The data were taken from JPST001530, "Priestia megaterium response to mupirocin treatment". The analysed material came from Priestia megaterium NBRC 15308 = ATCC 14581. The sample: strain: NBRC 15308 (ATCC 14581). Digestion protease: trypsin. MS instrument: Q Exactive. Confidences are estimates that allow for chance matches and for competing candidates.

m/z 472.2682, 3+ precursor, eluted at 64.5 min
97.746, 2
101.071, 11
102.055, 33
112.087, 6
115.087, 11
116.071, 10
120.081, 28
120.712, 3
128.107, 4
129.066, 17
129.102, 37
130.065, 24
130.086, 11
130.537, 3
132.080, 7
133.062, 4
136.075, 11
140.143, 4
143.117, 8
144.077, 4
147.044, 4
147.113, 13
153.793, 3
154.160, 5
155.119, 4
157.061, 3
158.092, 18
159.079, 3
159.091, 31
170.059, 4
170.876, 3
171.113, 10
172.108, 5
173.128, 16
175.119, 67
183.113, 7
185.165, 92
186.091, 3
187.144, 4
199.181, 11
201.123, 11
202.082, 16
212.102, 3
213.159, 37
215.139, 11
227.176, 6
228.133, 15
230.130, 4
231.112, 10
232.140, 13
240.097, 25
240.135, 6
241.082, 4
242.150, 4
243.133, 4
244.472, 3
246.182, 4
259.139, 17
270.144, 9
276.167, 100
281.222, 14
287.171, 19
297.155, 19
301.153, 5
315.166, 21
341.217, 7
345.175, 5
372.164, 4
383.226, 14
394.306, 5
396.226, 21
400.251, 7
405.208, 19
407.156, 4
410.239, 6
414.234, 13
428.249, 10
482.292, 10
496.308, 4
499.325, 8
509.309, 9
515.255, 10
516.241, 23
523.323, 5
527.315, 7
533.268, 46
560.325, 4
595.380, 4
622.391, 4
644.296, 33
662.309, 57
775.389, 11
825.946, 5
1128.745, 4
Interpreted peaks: 175.12 [y1], 276.17 [y2], 405.21 [y3], 533.27 [y4], 662.31 [y5], 775.39 [y6], 213.16 [b2], 527.32 [b6], 158.09 [y1-NH3], 259.14 [y2-NH3], 515.26 [y4-H2O], 516.24 [y4-NH3], 644.30 [y5-H2O], 509.31 [b6-H2O], 622.39 [b7-H2O], 185.17 [a2], 499.33 [a6], 143.12 [int(GL-CO)], 171.11 [int(GL)], 173.13 [int(LS-CO)], 183.11 [int(LS-H2O)], 199.18 [int(LL-CO)], 201.12 [int(LS)], 202.08 [int(SGG)], 215.14 [int(IE-CO)], 227.18 [int(LL)], 228.13 [int(GGL)], 243.13 [int(IE)], 315.17 [int(LSGG)], 341.22 [int(GGLI)], 101.07 [immonium Q], 102.06 [immonium E], 112.09 [immonium R-NH3]
Call: VLLSGGLIEQETR (0.99)
Calculated mass: 1413.7827 Da
Bond coverage: 8 of 12
Organism: Priestia megaterium
Stretches of unproven order: V1-L2, L3-G6